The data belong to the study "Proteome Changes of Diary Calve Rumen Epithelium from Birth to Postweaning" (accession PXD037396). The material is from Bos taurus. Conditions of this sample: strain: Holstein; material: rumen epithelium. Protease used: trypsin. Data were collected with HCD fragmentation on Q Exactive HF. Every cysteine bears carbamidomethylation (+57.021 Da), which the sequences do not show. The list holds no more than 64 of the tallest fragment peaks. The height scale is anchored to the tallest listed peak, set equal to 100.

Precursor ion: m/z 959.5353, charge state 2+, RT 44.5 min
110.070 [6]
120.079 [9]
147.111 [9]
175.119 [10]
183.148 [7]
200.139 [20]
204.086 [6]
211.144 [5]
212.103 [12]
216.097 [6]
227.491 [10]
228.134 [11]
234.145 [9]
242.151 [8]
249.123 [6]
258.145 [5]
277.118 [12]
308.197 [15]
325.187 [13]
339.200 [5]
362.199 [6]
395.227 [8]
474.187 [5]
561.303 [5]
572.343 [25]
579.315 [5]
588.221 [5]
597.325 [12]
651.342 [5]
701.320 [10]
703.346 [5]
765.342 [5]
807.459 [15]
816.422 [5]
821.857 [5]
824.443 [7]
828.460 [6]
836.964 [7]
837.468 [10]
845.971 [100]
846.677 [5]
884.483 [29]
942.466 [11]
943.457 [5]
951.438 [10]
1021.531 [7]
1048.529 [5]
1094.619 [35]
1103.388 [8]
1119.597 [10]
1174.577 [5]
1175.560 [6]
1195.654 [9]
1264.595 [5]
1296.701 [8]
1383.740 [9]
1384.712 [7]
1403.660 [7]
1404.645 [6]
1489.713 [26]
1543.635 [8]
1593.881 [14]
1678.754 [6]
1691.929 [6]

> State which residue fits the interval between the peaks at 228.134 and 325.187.
Taking the difference yields 97.053, in agreement with proline (P), residue mass 97.053.

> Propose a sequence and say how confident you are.
NLPPLSTTPLPNTPLQSK - 99%

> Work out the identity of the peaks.
845.971,y16++
1094.619,y10
884.483,y8
572.343,y5
200.139,a2
308.197,internal-LPP
1593.881,y15
325.187,b3
212.103,internal-PN
597.325,internal-PPLSTT
228.134,b2
837.468,y16-NH3++
1195.654,y11
1383.740,y13
234.145,y2
147.111,y1
1296.701,y12
242.151,internal-LQ
395.227,internal-PPLS
824.443,b8
183.148,internal-LP-CO
836.964,y16-H2O++
362.199,y3
216.097,internal-NT
339.200,internal-PLQ
211.144,internal-LP
651.342,internal-PNTPLQ

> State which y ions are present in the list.
y1, y2, y3, y5, y8, y10, y11, y12, y13, y15 and y16.

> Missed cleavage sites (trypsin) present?
Zero missed sites.

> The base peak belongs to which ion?
Identity of m/z 845.971: y16++ - the last 16 residues (PPLSTTPLPNTPLQSK), charge 2+.

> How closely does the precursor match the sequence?
Since the calculated m/z is 959.5358, the error works out to -0.6 ppm.